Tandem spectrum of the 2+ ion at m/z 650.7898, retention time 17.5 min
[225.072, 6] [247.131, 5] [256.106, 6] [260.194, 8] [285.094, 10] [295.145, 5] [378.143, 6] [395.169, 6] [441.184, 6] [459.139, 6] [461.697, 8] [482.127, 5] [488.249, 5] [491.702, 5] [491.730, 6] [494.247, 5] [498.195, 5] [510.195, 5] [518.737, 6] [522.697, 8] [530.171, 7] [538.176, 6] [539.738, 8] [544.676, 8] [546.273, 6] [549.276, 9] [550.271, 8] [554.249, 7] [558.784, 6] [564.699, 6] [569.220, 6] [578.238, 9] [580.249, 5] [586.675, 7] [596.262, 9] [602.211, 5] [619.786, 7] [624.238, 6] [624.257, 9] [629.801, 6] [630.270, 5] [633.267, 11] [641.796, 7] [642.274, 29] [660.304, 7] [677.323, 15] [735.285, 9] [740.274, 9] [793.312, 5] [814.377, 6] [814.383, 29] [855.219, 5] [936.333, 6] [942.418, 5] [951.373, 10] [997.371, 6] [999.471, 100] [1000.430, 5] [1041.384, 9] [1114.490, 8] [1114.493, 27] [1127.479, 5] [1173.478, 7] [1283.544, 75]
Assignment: WDGGAHQEC[Carbamidomethyl]IK
Est. probability: 99%
Mods: carbamidomethylation on C9
Formula: C55H81N17O18S
Monoisotopic mass: 1299.5666 Da
Backbone bonds with an ion: 7 of 10
Protein match: Uncharacterized protein (CCNA_00111, A0A0H3C3T1)
Protein's organism: Caulobacter vibrioides
Observed mass: 1299.565 Da
Annotation: [(260.19, "y2"), (395.17, "int HQE"), (441.18, "b8^2+"), (491.73, "y9-NH3^2+"), (549.28, "y4"), (569.22, "b10-NH3^2+"), (596.26, "a6"), (624.26, "b6"), (641.80, "precursor-H2O^2+"), (642.27, "precursor-NH3^2+"), (660.30, "y5-NH3"), (677.32, "y5"), (735.29, "b7-NH3"), (814.38, "y6"), (999.47, "y9"), (1041.38, "b9"), (1114.49, "y10")]

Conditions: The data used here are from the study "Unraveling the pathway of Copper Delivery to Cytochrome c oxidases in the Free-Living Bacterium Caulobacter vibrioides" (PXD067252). Derived from Caulobacter vibrioides NA1000. Conditions of this sample: strain: NA1000; material: whole cells. Proteolysis: trypsin. The mass spectrometer used for acquisition was timsTOF Pro.